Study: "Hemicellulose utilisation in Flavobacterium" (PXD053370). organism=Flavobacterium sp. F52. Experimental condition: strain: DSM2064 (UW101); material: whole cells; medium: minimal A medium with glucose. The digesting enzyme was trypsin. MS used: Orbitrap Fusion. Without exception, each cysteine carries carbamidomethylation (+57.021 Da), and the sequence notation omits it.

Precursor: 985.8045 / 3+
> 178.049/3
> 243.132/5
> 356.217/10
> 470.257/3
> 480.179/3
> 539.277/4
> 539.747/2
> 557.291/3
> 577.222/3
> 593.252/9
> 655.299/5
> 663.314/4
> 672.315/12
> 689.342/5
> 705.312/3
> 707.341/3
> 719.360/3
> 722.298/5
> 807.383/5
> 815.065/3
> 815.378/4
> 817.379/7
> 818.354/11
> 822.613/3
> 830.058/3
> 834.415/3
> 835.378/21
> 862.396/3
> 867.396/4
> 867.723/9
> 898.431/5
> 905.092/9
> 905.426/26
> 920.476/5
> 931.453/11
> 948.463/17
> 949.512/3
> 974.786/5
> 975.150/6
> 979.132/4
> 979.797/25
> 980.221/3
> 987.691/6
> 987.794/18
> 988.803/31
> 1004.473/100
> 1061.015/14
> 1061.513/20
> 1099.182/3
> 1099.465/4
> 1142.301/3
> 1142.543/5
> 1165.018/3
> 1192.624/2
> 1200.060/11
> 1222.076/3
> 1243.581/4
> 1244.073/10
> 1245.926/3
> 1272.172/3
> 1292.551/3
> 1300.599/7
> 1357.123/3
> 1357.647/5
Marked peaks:
- y9^2, 539.747
- y12^2, 719.360
- y16^2, 898.431
- y18^2, 1004.473
- y19^2, 1061.015
- y20^2, 1142.543
- y21^2, 1200.060
- y22^2, 1243.581
- y23^2, 1300.599
- y23^3, 867.396
- y24^2, 1357.123
- y24^3, 905.092
- b2, 243.132
- b3, 356.217
- b4, 470.257
- b5, 557.291
- b6, 672.315
- b7, 835.378
- b8, 948.463
- b5-H2O, 539.277
- b6-NH3, 655.299
- b7-NH3, 818.354
- a7, 807.383
- parent-H2O^3, 979.797
- y24^3+i, 905.426
- y19^2+i, 1061.513
- y22^2+i, 1244.073
Call: ELINSDYIPDSGDVIFVNNHLCAHGR (90%)
Elemental formula: C128H195N37O42S | Theoretical neutral mass: 2954.3981 Da | Error: -2.2 ppm | Matched intensity: 64% | Bonds covered: 10 of 25 | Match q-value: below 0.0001 | Measured neutral mass: 2954.392 Da | Residues the ladder does not order: E1-L2, P9-D10, S11-V14, I15-V17, N18-R26